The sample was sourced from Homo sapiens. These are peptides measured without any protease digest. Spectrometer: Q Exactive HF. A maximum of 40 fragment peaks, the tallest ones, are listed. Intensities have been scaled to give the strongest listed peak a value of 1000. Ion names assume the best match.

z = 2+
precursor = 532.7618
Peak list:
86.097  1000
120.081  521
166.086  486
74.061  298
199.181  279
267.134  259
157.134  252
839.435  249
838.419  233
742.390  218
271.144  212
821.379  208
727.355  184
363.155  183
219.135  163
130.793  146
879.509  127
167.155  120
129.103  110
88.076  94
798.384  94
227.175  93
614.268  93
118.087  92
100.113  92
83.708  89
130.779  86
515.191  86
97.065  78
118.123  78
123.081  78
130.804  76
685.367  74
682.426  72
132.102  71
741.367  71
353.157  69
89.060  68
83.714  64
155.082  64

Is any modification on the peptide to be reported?
No.

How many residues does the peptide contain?
Residue count: 9.

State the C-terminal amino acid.
Phenylalanine (F).

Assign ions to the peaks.
- 166.086: y1
- 267.134: y2
- 353.157: b3
- 614.268: b5
- 727.355: b6
- 798.384: b7
- 74.061: immonium T
- 86.097: immonium L/I
- 120.081: immonium F

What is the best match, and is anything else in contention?
SQHFNLATF
ID confidence: near certain

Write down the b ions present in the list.
b3, b5, b6 and b7.

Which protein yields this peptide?
DNA (cytosine-5)-methyltransferase 3B (DNMT3B, Q9UBC3), residues 284 to 292.

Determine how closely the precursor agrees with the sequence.
Compared with the calculated m/z (532.7616), the error amounts to +0.3 ppm.

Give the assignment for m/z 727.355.
At m/z 727.355 the ion is b6, which denotes the first 6 residues (SQHFNL), charge 1+.